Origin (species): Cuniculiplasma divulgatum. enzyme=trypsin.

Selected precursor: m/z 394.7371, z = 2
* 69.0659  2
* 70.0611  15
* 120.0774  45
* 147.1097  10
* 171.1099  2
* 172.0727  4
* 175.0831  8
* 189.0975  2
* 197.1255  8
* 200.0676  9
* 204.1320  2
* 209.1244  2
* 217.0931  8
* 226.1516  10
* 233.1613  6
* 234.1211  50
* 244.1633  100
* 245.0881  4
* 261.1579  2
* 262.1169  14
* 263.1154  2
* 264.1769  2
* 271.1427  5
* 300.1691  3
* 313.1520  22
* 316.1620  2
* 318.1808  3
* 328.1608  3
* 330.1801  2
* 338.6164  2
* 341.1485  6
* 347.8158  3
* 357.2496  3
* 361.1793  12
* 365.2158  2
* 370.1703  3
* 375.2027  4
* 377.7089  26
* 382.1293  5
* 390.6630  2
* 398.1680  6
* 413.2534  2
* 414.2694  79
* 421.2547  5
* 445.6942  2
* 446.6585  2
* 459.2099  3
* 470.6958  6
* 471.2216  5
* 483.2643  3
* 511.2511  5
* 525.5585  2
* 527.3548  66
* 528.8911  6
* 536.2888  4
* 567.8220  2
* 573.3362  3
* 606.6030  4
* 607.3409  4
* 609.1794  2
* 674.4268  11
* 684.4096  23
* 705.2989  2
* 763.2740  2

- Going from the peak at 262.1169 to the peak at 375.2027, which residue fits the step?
  Spacing 113.0858 -> leucine or isoleucine (L/I), residue mass 113.0841.

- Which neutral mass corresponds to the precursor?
  Computed: 787.460 Da. Method: (m/z − 1.00728) × 2.

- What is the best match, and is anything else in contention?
  #1 NFIGLPK (prob. 0.99)

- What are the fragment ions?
  244.1633: y2
357.2496: y3
414.2694: y4
527.3548: y5
264.1769: y5++
674.4268: y6
262.1169: b2
375.2027: b3
245.0881: b2-NH3
234.1211: a2
261.1579: int FI
318.1808: int FIG

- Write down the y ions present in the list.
  y2, y3, y4, y5 and y6.

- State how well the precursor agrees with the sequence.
  The m/z calculates to 394.7369, so the error is +0.5 ppm.

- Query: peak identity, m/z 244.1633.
  m/z 244.1633 is identified as y2, representing the last 2 residues (PK), charge 1+.

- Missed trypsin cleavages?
  Count: 0.